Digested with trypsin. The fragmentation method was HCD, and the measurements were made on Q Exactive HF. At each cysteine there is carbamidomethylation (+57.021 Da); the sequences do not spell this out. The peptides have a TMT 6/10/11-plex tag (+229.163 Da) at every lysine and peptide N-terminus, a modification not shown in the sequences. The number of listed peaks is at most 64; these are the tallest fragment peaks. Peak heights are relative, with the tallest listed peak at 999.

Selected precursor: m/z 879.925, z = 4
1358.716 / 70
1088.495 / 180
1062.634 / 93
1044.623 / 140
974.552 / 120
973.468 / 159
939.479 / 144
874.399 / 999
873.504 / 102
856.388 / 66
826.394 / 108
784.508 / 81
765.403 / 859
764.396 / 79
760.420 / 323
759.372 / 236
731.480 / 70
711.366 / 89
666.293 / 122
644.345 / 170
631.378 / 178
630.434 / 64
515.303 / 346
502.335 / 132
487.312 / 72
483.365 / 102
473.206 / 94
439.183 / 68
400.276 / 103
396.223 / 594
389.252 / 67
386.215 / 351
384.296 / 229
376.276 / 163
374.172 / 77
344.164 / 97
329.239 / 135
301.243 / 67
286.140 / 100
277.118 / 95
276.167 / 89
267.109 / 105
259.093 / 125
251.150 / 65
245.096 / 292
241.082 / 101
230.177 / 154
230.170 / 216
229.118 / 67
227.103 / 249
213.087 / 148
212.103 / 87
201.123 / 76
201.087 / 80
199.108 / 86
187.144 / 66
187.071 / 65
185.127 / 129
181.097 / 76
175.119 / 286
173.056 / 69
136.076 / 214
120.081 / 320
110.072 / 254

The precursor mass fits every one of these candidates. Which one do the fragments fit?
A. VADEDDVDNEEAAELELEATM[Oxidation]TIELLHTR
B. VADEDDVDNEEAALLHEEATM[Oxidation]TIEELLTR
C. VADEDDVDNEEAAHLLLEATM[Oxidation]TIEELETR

Answer: B

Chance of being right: 99%
Marked peaks:
175.12	y_1 +R
276.17	y_2 +T
389.25	y_3 +L
502.34	y_4 +L
631.38	y_5 +E
760.42	y_6 +E
873.50	y_7 +I
974.55	y_8 +T
329.24	b_1 +V
400.28	b_2 +A
515.30	b_3 +D
644.35	b_4 +E
759.37	b_5 +D
874.40	b_6 +D
973.47	b_7 +V
1088.50	b_8 +D
1358.72	y_12-CH4SO
856.39	b_6-H2O
301.24	a_1
487.31	a_3
110.07	imm(H)
230.17	whole tag